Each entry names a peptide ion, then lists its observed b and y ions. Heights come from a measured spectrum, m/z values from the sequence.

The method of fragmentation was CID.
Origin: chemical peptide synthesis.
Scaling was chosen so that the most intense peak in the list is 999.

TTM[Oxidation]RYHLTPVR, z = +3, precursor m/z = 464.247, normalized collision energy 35
137.60 1 y2++
175.12 72 y1
186.12 10 y3++
203.10 26 b2
274.19 9 y2
293.19 14 y5++
335.15 8 b5++
350.14 10 b3
361.72 21 y6++
371.24 271 y3
403.68 193 b6++
443.25 999 y7++
460.23 4 b7++
472.29 291 y4
506.24 10 b4
510.75 149 b8++
521.30 50 y8++
585.37 273 y5
594.82 247 y9++
608.81 38 b10++
645.34 39 y10++
669.30 24 b5
722.43 14 y6
806.36 54 b6
885.49 2 y7
919.45 4 b7
1020.49 3 b8

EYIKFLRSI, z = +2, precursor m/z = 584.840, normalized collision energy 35
219.13 37 y2
293.11 276 b2
318.20 5 y5++
341.18 69 b5++
375.24 212 y3
382.24 243 y6++
397.73 45 b6++
406.20 82 b3
438.79 209 y7++
475.78 167 b7++
488.32 415 y4
519.29 474 b8++
520.32 353 y8++
534.29 50 b4
635.39 999 y5
681.36 101 b5
763.48 436 y6
794.44 42 b6
876.57 97 y7
950.55 20 b7
1037.58 92 b8
1039.63 3 y8

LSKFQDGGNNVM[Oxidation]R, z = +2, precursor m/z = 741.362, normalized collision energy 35
322.15 52 y2
329.22 54 b3
360.19 2 b6++
417.21 1 b8++
421.22 21 y3
474.23 12 b9++
476.29 175 b4
503.72 4 y9++
531.25 2 b10++
535.27 39 y4
577.26 16 y10++
604.35 102 b5
641.30 508 y11++
649.31 36 y5
654.31 6 b12++
684.82 130 y12++
706.33 78 y6
719.37 838 b6
763.35 999 y7
776.39 21 b7
833.42 22 b8
878.38 366 y8
947.46 31 b9
1006.44 368 y9
1061.50 24 b10
1153.51 448 y10
1160.57 57 b11
1281.60 10 y11
1307.60 35 b12
1368.63 3 y12

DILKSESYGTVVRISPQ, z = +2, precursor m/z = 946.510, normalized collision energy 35
331.16 36 y3
342.20 36 b3
444.25 11 y4
450.27 4 y8++
470.30 21 b4
478.78 1 y9++
497.25 3 b9++
557.33 52 b5
560.31 7 y10++
597.31 5 b11++
600.35 258 y5
668.35 58 y12++
686.37 88 b6
699.41 226 y6
711.86 21 y13++
724.89 59 b13++
773.40 47 b7
775.91 365 y14++
781.43 117 b14++
798.48 162 y7
824.95 271 b15++
832.45 323 y15++
873.48 236 b16++
889.00 999 y16++
899.53 109 y8
936.47 35 b8
956.55 350 y9
993.49 16 b9
1094.54 30 b10
1119.62 207 y10
1193.60 68 b11
1206.65 311 y11
1292.67 81 b12
1335.69 179 y12
1422.72 496 y13
1448.77 57 b13
1550.82 53 y14
1561.86 96 b14
1648.89 171 b15
1663.90 7 y15

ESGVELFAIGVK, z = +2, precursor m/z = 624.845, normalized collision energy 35
217.08 17 b2
246.18 23 y2
274.10 18 b3
303.20 360 y3
317.70 1 y6++
373.17 74 b4
374.24 9 y7++
416.29 172 y4
438.76 10 y8++
487.32 412 y5
488.30 110 y9++
502.21 48 b5
516.81 30 y10++
560.32 21 y11++
615.30 98 b6
634.39 729 y6
747.48 688 y7
762.37 43 b7
833.40 43 b8
876.52 999 y8
946.49 102 b9
975.59 28 y9
1003.51 18 b10
1032.61 116 y10
1102.58 73 b11
1119.64 4 y11

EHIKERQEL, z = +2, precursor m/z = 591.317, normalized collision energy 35
267.11 434 b2
380.19 493 b3
389.20 21 y3
397.22 43 b6++
401.72 11 y6++
458.27 115 y7++
461.25 181 b7++
508.29 134 b4
525.77 655 b8++
526.80 999 y8++
545.30 379 y4
637.33 22 b5
674.35 566 y5
793.43 27 b6
802.44 895 y6
915.53 619 y7
921.49 14 b7
1050.53 4 b8

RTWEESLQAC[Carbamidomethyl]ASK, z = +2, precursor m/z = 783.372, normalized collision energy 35
234.14 88 y2
258.16 129 b2
305.18 156 y3
389.20 11 y7++
395.18 60 b6++
432.72 20 y8++
444.24 65 b3
451.72 67 b7++
465.21 340 y4
497.24 122 y9++
515.75 70 b8++
536.25 485 y5
551.27 165 b9++
573.28 386 b4
631.29 64 b10++
664.31 251 y6
666.80 70 b11++
702.32 576 b5
705.32 34 y12++
710.32 184 b12++
777.39 35 y7
789.35 90 b6
864.42 343 y8
902.44 494 b7
993.47 283 y9
1030.50 999 b8
1101.53 819 b9
1122.51 50 y10
1261.56 414 b10
1308.59 38 y11
1332.60 580 b11
1409.64 91 y12
1419.63 623 b12

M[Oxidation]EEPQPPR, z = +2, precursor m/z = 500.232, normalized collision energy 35
175.12 19 y1
249.15 22 y4++
272.17 35 y2
277.09 300 b2
297.67 52 y5++
362.19 6 y6++
369.22 665 y3
406.13 686 b3
503.18 1 b4
594.34 999 y5
631.24 326 b5
723.38 283 y6
728.29 25 b6
825.34 14 b7
852.42 25 y7

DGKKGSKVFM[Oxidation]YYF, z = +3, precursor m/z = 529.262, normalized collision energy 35
166.09 69 y1
173.06 1 b2
215.13 1 b4++
287.15 1 b6++
301.15 2 b3
329.15 28 y2
351.20 7 b7++
400.73 10 b8++
429.25 4 b4
474.27 203 b9++
486.27 3 b5
492.21 8 y3
507.24 3 y7++
547.79 30 b10++
573.30 3 b6
579.27 4 y9++
629.32 194 b11++
639.25 4 y4
643.32 5 y10++
701.39 10 b7
707.37 1 y11++
710.85 999 b12++
735.88 2 y12++
786.32 3 y5
800.46 1 b8
885.39 1 y6
947.53 1 b9

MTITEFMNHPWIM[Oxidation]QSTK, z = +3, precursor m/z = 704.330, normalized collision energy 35
233.10 48 b2
248.16 1 y2
335.19 2 y3
346.18 8 b3
362.19 22 y6++
447.23 26 b4
455.23 1 y7++
463.25 10 y4
503.75 55 y8++
553.24 5 b9++
572.28 25 y9++
576.27 29 b5
601.77 4 b10++
610.29 8 y5
629.31 86 y10++
694.81 116 b11++
694.83 116 y11++
723.34 13 b6
723.37 13 y6
751.35 4 b12++
768.36 358 y12++
824.87 47 b13++
832.88 318 y13++
854.38 15 b7
883.41 862 y14++
888.90 5 b14++
909.45 8 y7
932.41 35 b15++
939.95 999 y15++
982.94 22 b16++
990.47 351 y16++
1006.50 29 y8
1105.48 9 b9
1143.56 4 y9
1202.53 1 b10
1257.60 1 y10
1388.61 1 b11
1388.64 1 y11
1501.70 1 b12

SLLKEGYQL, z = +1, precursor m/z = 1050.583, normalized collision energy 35
314.21 50 b3
423.22 3 y3
442.30 89 b4
480.25 9 y4
571.34 503 b5
609.29 55 y5
628.37 195 b6
737.38 724 y6
791.43 921 b7
850.47 442 y7
919.49 999 b8
963.55 16 y8

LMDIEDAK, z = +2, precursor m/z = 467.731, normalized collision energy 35
147.11 3 y1
218.15 88 y2
245.13 182 b2
288.16 2 y5++
333.18 17 y3
345.67 2 y6++
360.16 75 b3
411.19 12 y7++
462.22 31 y4
473.24 6 b4
575.30 71 y5
602.29 12 b5
690.33 999 y6
717.31 83 b6
788.35 8 b7
821.37 89 y7

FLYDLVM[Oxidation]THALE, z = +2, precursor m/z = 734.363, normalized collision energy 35
261.14 300 y2
261.16 300 b2
332.18 26 y3
359.17 3 y6++
424.22 69 b3
465.24 26 y8++
469.24 94 y4
522.76 22 y9++
539.25 221 b4
568.78 49 b9++
570.29 300 y5
604.29 999 y10++
604.29 999 b10++
652.33 634 b5
660.83 772 y11++
660.84 772 b11++
717.32 795 y6
751.40 266 b6
816.39 604 y7
898.44 204 b7
929.48 246 y8
999.49 61 b8
1044.50 326 y9
1136.54 119 b9
1207.57 768 y10
1207.58 768 b10
1320.65 162 y11
1320.67 162 b11

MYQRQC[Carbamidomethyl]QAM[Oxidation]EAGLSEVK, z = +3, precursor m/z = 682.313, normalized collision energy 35
246.18 92 y2
288.17 4 y5++
290.14 4 b4++
295.11 103 b2
316.68 10 y6++
352.20 7 y7++
354.17 18 b5++
375.22 38 y3
423.17 62 b3
434.18 56 b6++
462.26 243 y4
490.24 116 y9++
498.21 170 b7++
525.76 200 y10++
533.73 281 b8++
575.34 162 y5
579.27 125 b4
589.79 113 y11++
607.25 349 b9++
632.36 750 y6
669.81 178 y12++
671.77 366 b10++
703.40 503 y7
707.29 505 b11++
707.33 505 b5
733.83 68 y13++
735.80 118 b12++
792.34 188 b13++
811.88 245 y14++
832.44 499 y8
835.86 71 b14++
867.36 308 b6
875.91 999 y15++
900.38 130 b15++
949.91 128 b16++
957.45 342 y16++
979.48 413 y9
995.42 153 b7
1050.51 255 y10
1066.46 130 b8
1178.57 47 y11
1213.49 10 b9
1338.60 4 y12
1342.53 5 b10
1413.57 5 b11
1470.59 1 b12